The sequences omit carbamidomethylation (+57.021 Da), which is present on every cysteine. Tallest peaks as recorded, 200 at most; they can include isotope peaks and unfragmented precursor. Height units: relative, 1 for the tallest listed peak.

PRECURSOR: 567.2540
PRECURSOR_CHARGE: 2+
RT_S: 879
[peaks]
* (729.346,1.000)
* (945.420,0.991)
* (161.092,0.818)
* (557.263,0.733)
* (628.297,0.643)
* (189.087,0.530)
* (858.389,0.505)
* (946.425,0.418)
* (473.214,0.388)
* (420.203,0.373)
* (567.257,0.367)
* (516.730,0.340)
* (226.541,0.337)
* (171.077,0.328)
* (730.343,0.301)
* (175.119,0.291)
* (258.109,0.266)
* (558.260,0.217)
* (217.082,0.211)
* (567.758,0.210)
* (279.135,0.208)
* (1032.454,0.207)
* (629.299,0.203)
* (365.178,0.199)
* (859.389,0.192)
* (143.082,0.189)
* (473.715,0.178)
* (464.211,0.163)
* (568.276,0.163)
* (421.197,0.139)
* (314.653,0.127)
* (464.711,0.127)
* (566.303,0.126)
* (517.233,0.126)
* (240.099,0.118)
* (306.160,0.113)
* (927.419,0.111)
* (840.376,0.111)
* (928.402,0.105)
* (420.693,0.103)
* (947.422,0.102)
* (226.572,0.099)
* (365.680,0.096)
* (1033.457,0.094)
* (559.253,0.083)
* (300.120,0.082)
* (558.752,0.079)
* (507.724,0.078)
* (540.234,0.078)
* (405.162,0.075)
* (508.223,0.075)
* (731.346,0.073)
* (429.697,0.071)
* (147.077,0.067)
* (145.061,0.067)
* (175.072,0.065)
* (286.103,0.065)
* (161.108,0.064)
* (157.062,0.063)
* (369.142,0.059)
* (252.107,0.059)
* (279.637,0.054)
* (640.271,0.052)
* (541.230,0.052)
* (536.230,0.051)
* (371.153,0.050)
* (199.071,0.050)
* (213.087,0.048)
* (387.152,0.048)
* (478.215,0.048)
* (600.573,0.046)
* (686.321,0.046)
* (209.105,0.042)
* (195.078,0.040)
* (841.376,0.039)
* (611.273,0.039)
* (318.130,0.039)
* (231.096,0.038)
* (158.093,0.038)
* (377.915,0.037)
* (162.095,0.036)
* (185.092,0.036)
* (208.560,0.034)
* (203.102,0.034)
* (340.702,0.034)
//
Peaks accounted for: 147.077 internal SS-CO, 157.062 internal SS-H2O, 158.093 y1-NH3, 161.092 a2, 162.095 a2 iso1, 171.077 b2-H2O, 175.072 internal SS, 175.119 y1, 189.087 b2, 199.071 internal SE-H2O, 203.102 internal ET-CO, 209.105 internal AH, 213.087 internal ET-H2O, 217.082 internal SE, 231.096 internal ET, 252.107 internal HN, 258.109 b3-H2O, 300.120 internal SET-H2O, 306.160 y2, 314.653 y5++, 318.130 internal SET, 365.178 y6++, 365.680 y6++ iso1, 387.152 b4-H2O, 405.162 b4, 420.203 y3, 420.693 y7-H2O++, 429.697 y7++, 464.211 y8-H2O++, 464.711 y8-H2O++ iso1, 473.214 y8++, 473.715 y8++ iso1, 507.724 y9-H2O++, 508.223 y9-H2O++ iso1, 516.730 y9++, 517.233 y9++ iso1, 540.234 y4-NH3, 557.263 y4, 567.257 parent++, 567.758 parent++ iso1, 611.273 y5-NH3, 628.297 y5, 629.299 y5 iso1, 729.346 y6, 730.343 y6 iso1, 731.346 y6 iso2, 840.376 y7-H2O, 841.376 y7-H2O iso1, 858.389 y7, 859.389 y7 iso1, 927.419 y8-H2O, 928.402 y8-NH3, 945.420 y8, 946.425 y8 iso1, 947.422 y8 iso2, 1032.454 y9, 1033.457 y9 iso1
Candidate sequences:
- TSSETAHNMR - 99%
PTMs: none | Molecular formula: C43H72N16O18S | Calculated mass: 1132.4931 Da | Error: +0.3 ppm | Intensity explained: 83% | Bond coverage: 9 of 9 | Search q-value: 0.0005 | Observed mass: 1132.493 Da | Peptide ends: one end was not made by the enzyme | Order not fixed by the main ion series: none

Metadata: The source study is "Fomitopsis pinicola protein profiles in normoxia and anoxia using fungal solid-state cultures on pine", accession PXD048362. Sample species: Fomitopsis pinicola. Digested with trypsin. Instrument of acquisition: Orbitrap Exploris 480.